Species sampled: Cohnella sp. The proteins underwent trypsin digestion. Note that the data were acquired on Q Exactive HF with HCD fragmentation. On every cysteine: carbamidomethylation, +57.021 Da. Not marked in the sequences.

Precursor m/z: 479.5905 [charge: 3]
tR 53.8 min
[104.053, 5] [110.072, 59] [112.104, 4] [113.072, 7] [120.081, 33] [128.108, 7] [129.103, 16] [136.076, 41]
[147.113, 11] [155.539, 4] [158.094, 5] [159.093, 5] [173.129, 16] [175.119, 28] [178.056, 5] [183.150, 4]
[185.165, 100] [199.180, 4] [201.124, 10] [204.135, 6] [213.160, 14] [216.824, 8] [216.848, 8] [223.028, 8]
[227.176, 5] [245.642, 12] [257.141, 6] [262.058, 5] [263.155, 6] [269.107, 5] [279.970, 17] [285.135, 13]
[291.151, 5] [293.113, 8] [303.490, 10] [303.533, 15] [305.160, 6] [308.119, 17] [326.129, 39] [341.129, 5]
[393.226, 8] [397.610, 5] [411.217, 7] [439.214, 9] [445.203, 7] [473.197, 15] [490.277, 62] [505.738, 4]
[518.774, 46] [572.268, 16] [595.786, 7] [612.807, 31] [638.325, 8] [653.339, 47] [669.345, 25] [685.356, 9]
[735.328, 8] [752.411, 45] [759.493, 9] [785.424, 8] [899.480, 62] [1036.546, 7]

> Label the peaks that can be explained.
a(2) at 185.165; y(4) at 490.277; y(7) at 899.480; immonium H at 110.072; y(5) at 653.339; y(8)^2 at 518.774; y(6) at 752.411; immonium Y at 136.076; GMH internal at 326.129; immonium F at 120.081; y(10)^2 at 612.807; y(1) at 175.119; y(11)^2 at 669.345; GMHF internal at 473.197; b(2) at 213.160; HF internal at 285.135; y(4)^2 at 245.642; b(6) at 685.356; IGMH internal at 439.214; y(3) at 393.226; y(8) at 1036.546; HF-28 internal at 257.141; y(2)-17 at 305.160; MH internal at 269.107; y(1)-17 at 158.094; immonium M at 104.053

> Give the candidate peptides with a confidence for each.
VIGMHFVYPAFR
Assignment confidence: 0.99

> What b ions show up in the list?
b2 and b6.